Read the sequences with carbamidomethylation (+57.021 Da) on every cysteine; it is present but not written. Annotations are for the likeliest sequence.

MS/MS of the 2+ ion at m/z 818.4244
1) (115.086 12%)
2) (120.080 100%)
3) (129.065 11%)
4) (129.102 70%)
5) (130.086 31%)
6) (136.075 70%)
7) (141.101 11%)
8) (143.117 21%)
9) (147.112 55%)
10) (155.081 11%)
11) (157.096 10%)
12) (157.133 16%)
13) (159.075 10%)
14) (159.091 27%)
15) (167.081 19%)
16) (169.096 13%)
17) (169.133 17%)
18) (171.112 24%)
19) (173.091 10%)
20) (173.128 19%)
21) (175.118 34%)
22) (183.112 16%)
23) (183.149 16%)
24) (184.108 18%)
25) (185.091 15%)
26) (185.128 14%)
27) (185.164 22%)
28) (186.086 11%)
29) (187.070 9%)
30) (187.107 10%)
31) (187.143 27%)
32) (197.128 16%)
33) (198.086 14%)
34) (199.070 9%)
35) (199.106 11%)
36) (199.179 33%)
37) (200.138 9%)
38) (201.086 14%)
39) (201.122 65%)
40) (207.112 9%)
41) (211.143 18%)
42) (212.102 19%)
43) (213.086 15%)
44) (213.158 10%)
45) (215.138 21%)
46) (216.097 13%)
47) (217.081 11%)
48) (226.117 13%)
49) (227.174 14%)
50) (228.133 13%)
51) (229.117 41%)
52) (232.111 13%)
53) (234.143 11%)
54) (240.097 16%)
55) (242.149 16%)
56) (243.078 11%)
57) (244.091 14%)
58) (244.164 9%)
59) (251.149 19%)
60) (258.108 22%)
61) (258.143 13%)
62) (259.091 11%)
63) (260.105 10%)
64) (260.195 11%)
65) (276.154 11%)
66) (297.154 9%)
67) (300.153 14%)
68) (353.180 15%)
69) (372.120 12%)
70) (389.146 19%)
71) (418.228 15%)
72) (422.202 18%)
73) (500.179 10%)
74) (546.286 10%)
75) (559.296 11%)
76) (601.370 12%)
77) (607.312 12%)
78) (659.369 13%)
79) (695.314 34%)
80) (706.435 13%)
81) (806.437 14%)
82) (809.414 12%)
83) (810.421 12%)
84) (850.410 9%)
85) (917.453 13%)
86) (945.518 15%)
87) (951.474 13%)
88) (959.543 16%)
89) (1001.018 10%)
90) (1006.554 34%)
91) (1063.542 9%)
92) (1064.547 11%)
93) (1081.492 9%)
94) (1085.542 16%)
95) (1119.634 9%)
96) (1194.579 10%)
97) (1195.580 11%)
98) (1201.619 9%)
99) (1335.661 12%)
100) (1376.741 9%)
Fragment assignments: 120.080 imm F | 129.102 y1-H2O | 130.086 y1-NH3 | 147.112 y1 | 232.111 a2 | 243.078 b2-NH3 | 258.143 y2-H2O | 260.105 b2 | 276.154 y2 | 372.120 b3-NH3 | 389.146 b3 | 418.228 y4 | 500.179 b4-NH3 | 546.286 y5 | 659.369 y6 | 806.437 y7 | 809.414 parent-H2O++ | 1006.554 y9 | 1119.634 y10 | 1376.741 y12
Plausible peptides:
1) QMEQISLFLQAAEK | confident
Modifications: none
Mass error: +0.3 ppm
Share of listed intensity explained: 26%
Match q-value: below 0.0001
Observed mass: 1634.834 Da
Stretches of unproven order: Q1-M2, S6-L7

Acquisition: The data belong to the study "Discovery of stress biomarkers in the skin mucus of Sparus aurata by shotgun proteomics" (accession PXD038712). Sampled organism(s): Sparus aurata. The sample: material: skin mucus; treatment: hypoxia. Enzyme: trypsin. Recorded on Q Exactive.